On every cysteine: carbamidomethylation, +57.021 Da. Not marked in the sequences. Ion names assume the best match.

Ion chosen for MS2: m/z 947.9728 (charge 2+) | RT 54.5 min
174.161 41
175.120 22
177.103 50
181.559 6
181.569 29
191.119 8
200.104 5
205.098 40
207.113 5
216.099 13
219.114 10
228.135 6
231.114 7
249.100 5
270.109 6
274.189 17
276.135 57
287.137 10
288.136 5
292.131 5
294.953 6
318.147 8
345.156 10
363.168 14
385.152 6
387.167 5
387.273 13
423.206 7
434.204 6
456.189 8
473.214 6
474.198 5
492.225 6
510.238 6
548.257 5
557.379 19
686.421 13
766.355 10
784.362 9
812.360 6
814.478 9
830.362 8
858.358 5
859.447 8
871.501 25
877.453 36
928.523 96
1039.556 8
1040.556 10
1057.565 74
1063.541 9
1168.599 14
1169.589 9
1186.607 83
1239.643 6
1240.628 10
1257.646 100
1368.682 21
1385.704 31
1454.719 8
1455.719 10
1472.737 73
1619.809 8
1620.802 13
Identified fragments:
175.120  y1
274.189  y2
387.273  y3
557.379  y4
686.421  y5
814.478  y6
871.501  y7
928.523  y8
1057.565  y9
1186.607  y10
1257.646  y11
1385.704  y12
1472.737  y13
1619.809  y14
205.098  b2
276.135  b3
423.206  b4
510.238  b5
1039.556  y9-H2O
1168.599  y10-H2O
1169.589  y10-NH3
1239.643  y11-H2O
1240.628  y11-NH3
1368.682  y12-NH3
1454.719  y13-H2O
1455.719  y13-NH3
492.225  b5-H2O
177.103  a2
191.119  internal-FA-CO
200.104  internal-QA
216.099  internal-SQ
219.114  internal-FA
287.137  internal-SQA
345.156  internal-FSQ-H2O
363.168  internal-FSQ
434.204  internal-AFSQ
1040.556  y9-H2O isotope
1620.802  y14 isotope
Proposed sequence: GFAFSQAEEGGQEK(+42.01)IVR
Estimated confidence: 99%
Elemental formula: C83H127N23O28 | Calculated mass: 1893.9221 Da | Precursor mass error: +4.7 ppm | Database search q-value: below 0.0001 | Protein's organism: Saccharomyces cerevisiae | Precursor neutral mass: 1893.931 Da | Order not fixed by the main ion series: G1-F2

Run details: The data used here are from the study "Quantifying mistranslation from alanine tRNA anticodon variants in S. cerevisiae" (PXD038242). Taxon: Saccharomyces cerevisiae. Conditions of this sample: material: cells; medium: medium lacking leucine and uracil. Digestion: trypsin. Fragment spectra were generated by HCD and measured on Orbitrap Eclipse.